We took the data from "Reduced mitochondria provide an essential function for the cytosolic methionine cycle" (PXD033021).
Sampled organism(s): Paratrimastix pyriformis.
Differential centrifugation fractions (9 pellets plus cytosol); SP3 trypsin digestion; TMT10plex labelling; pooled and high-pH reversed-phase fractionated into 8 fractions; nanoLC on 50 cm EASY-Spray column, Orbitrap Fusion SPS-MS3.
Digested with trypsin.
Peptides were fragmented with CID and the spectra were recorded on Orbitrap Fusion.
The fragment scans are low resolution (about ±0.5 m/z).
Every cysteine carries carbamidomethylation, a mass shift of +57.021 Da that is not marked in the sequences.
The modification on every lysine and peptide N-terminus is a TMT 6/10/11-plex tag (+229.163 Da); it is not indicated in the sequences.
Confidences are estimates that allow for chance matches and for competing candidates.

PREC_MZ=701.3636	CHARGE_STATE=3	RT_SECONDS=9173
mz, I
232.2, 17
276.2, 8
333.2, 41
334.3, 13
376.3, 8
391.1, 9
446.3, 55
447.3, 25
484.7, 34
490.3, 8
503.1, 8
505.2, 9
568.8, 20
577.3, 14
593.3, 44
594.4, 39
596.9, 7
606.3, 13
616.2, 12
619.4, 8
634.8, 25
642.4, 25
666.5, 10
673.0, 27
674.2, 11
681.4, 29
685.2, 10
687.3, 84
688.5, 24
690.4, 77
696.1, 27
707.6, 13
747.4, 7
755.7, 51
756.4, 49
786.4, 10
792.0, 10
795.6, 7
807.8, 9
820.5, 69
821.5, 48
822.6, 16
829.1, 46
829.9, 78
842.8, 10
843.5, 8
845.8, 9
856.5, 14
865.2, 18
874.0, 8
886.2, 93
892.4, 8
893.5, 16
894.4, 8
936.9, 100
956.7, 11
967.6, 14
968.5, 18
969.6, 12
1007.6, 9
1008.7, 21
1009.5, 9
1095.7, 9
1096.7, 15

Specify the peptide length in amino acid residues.
17 residues long.

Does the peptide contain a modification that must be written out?
None.

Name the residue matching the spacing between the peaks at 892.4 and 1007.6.
The gap amounts to 115.2; the matching residue is aspartate (D) at residue mass 115.0.

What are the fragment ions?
[(232.2, "y2"), (333.2, "y3"), (446.3, "y4"), (593.3, "y5"), (892.4, "y8"), (1007.6, "y9"), (616.2, "b4"), (820.5, "b6"), (967.6, "b7"), (1095.7, "b8"), (606.3, "b9(2+)"), (755.7, "b12(2+)"), (829.1, "b13(2+)"), (596.9, "b9-H2O(2+)")]

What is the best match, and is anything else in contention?
TGDLGFFQDGELFITGR [very high, 99%]

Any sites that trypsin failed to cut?
There are none.

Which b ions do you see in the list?
b4, b6, b7, b8, b9, b12 and b13.

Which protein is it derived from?
6-deoxyerythronolide-B synthase EryA1 (PAPYR_2110, A0ABQ8UUU9), residues 449 to 465.

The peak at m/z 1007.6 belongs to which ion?
Ion: y9. m/z: 1007.6. Corresponds to the last 9 residues (DGELFITGR), charge 1+.